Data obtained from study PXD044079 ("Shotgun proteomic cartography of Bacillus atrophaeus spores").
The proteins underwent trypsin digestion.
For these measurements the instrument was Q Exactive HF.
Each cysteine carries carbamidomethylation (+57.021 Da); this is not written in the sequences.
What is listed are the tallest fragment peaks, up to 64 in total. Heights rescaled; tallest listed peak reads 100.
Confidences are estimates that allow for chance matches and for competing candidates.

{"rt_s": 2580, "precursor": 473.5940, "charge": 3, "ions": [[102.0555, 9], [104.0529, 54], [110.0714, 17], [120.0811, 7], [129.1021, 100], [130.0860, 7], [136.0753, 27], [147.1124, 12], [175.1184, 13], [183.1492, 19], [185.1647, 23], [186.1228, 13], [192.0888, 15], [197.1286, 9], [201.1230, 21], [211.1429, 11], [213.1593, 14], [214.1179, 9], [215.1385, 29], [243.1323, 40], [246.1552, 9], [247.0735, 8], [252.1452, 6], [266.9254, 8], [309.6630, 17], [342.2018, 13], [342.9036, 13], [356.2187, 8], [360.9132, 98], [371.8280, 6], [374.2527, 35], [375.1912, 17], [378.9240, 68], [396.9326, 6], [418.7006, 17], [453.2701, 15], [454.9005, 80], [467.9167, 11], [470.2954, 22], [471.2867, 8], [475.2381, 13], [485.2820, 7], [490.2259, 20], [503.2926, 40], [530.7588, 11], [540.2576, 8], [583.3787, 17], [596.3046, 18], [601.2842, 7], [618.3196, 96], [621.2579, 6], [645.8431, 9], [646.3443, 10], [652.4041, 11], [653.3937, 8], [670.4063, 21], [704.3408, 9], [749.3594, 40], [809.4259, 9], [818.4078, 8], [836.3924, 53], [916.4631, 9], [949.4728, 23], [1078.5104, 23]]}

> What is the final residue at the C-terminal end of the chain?
Lysine, K.

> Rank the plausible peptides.
KVIELSMDEARK, 0.99

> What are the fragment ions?
147.1124 y1 +K; 374.2527 y3 +AR; 503.2926 y4 +E; 618.3196 y5 +D; 309.6630 y5++; 749.3594 y6 +M; 836.3924 y7 +S; 418.7006 y7++; 949.4728 y8 +L; 475.2381 y8++; 1078.5104 y9 +E; 596.3046 y10++ +I; 645.8431 y11++ +V; 470.2954 b4; 583.3787 b5 +L; 670.4063 b6 +S; 129.1021 y1-H2O; 130.0860 y1-NH3; 485.2820 y4-H2O; 601.2842 y5-NH3; 530.7588 y9-H2O++; 211.1429 b2-NH3; 453.2701 b4-NH3; 652.4041 b6-H2O; 653.3937 b6-NH3; 467.9167 precursor-NH3+++; 185.1647 internal VI-CO; 201.1230 internal LS; 213.1593 internal VI; 215.1385 internal IE-CO; 243.1323 internal IE; 247.0735 internal MD; 342.2018 internal VIE; 356.2187 internal IEL; 102.0555 immonium E; 104.0529 immonium M; 646.3443 y11++ isotope

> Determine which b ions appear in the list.
b4, b5 and b6.

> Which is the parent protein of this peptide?
ClpC (BATR1942_19040, A0ABN3ZFB9), residues 86 to 97.

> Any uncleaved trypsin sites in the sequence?
It contains 2, located after K1 and R11.

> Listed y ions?
y1, y3, y4, y5, y6, y7, y8, y9, y10 and y11.